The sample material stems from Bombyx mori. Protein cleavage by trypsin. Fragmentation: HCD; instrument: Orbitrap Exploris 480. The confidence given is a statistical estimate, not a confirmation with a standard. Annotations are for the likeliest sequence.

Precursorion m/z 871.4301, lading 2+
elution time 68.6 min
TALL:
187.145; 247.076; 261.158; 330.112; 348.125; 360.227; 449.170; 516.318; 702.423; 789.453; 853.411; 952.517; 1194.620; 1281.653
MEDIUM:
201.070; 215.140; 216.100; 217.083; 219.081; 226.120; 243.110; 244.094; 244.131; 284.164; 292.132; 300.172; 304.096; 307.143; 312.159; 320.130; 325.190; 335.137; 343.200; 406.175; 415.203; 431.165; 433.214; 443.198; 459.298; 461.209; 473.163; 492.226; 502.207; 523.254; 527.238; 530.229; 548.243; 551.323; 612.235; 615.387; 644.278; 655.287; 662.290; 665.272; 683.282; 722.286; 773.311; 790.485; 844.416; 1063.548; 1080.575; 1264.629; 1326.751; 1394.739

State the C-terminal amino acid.
Lysine, K.

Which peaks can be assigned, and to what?
261.158  y2
360.227  y3
459.298  y4
516.318  y5
615.387  y6
702.423  y7
789.453  y8
952.517  y9
1080.575  y10
1194.620  y11
1281.653  y12
1394.739  y13
247.076  b2
348.125  b3
461.209  b4
548.243  b5
662.290  b6
244.131  y2-NH3
343.200  y3-NH3
1063.548  y10-NH3
1264.629  y12-NH3
330.112  b3-H2O
443.198  b4-H2O
530.229  b5-H2O
644.278  b6-H2O
773.311  b7-NH3
219.081  a2
320.130  a3
433.214  a4
187.145  int(TL-CO)
215.140  int(TL)
217.083  int(DT)
243.110  int(NQ)
292.132  int(QY)
406.175  int(NQY)

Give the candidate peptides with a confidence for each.
MDTLSNQYSSVGVVNK, confident

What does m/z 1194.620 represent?
m/z 1194.620 is labelled y11, which refers to the last 11 residues (NQYSSVGVVNK), charge 1+.

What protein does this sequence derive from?
Vitellogenin (VG, Q27309), residues 996 to 1011 (shared; other genes: 1).

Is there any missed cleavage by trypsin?
Zero.